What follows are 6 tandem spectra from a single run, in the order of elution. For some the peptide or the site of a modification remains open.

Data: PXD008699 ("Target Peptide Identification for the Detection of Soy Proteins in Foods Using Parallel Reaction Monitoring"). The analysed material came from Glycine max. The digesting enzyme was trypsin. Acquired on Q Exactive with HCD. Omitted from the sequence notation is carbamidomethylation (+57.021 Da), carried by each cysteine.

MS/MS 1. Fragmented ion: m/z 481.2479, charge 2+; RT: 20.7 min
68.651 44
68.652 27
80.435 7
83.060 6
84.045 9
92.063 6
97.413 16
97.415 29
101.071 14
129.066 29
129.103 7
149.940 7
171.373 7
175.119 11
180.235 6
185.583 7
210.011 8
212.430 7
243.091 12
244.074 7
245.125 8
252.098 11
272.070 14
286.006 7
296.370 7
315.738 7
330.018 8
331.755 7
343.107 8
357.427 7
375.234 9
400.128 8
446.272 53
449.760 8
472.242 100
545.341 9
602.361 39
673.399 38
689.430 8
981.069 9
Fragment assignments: {"175.12": "y1", "375.23": "y3", "446.27": "y4", "545.34": "y5", "602.36": "y6", "673.40": "y7", "245.13": "y2-NH3", "272.07": "b2-NH3", "343.11": "b3-NH3", "400.13": "b4-NH3", "101.07": "a1", "472.24": "precursor-H2O(2+)", "129.07": "AG internal", "84.05": "imm(Q-NH3)"}
Best hit: QCAGVALSR
Confidence in the match: 0.99

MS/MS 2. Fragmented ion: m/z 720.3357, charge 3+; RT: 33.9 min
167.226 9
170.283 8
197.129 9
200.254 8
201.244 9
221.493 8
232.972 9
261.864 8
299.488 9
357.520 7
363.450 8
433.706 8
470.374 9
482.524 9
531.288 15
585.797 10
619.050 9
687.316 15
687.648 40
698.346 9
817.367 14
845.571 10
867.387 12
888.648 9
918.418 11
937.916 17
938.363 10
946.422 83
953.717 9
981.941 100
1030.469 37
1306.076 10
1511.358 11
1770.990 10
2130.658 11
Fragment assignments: {"531.29": "y4", "867.39": "y14(2+)", "946.42": "y16(2+)", "981.94": "y17(2+)", "1030.47": "y18(2+)", "687.32": "y18(3+)", "197.13": "b2", "937.92": "y16-NH3(2+)"}
Best hit: VPAGTTYYVVNPDNDENLR + a sodium ion in place of a proton (+21.982 Da) (site open)
Confidence in the match: 0.40

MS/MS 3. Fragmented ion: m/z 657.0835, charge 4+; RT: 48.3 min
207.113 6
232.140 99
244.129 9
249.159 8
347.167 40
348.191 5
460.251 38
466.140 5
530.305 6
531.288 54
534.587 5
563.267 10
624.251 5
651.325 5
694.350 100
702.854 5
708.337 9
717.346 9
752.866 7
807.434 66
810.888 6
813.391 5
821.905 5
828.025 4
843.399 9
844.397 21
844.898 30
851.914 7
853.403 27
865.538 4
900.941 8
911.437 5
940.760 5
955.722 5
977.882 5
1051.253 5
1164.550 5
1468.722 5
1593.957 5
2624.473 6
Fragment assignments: {"232.14": "y2", "347.17": "y3", "460.25": "y4", "531.29": "y5", "694.35": "y6", "807.43": "y7", "244.13": "b2", "708.34": "b6", "717.35": "b12(2+)", "752.87": "b13(2+)", "853.40": "b15(2+)", "651.33": "b11-H2O(2+)", "844.40": "b15-H2O(2+)", "900.94": "b16-H2O(2+)", "348.19": "IYA internal", "844.90": "b15-H2O(2+) isotope"}
Best hit: KN[+0.9840]AM[+15.9949]FVPHYTLNANSIIYALN[+0.9840]GR
Confidence in the match: 0.95

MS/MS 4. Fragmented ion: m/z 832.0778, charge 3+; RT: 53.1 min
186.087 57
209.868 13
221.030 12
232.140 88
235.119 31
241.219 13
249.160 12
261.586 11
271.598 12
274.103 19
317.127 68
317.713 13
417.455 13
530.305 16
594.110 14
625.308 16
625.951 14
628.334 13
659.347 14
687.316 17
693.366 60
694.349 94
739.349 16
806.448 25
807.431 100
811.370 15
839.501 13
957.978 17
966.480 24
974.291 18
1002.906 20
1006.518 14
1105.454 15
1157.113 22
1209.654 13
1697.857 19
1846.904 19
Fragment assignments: {"232.14": "y2", "694.35": "y6", "807.43": "y7", "1697.86": "y15", "966.48": "y17(2+)", "186.09": "b2", "317.13": "b3", "687.32": "b12(2+)", "235.12": "PH internal"}
Best hit: NAMFVPHYN[+0.9840]LNANSIIYALN[+0.9840]GR
Confidence in the match: 0.35
Competing matches: NAMFVPHYNLN[+0.9840]ANSIIYALN[+0.9840]GR (confidence 0.30); NAMFVPHYN[+0.9840]LNAN[+0.9840]SIIYALNGR (confidence 0.10); NAMFVPHYNLN[+0.9840]AN[+0.9840]SIIYALNGR (confidence 0.10)
The doubt is over which residue is modified.

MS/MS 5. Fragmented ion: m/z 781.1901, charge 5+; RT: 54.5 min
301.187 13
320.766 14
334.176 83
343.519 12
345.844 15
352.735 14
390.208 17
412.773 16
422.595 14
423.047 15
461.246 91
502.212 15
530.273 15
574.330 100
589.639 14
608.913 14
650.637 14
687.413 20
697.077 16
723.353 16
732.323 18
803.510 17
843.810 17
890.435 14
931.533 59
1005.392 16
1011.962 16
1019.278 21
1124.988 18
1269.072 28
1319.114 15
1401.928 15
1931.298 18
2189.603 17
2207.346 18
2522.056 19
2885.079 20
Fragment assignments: {"390.21": "y3", "461.25": "y4", "574.33": "y5", "687.41": "y6", "931.53": "y8", "334.18": "b3"}
Best hit: AYVVVNDSCYHQLMSHWLNTHAVIEPFIIATNR isolated at M+3
Confidence in the match: 0.60

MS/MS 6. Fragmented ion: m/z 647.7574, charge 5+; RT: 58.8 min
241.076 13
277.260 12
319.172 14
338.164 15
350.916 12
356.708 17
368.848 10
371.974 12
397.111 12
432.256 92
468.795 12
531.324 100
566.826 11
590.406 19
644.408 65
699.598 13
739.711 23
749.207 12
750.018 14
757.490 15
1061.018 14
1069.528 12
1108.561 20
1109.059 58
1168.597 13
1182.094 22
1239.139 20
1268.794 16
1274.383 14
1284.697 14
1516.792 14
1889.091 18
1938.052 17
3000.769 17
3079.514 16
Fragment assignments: {"319.17": "y3", "432.26": "y4", "531.32": "y5", "644.41": "y6", "757.49": "y7", "1108.56": "b20(2+)", "1182.09": "b21(2+)", "1109.06": "b20(2+) isotope"}
Best hit: VVELM[+15.9949]AKPNTLFLPHHADADFLLLVLSGR isolated at M+2
Confidence in the match: 0.90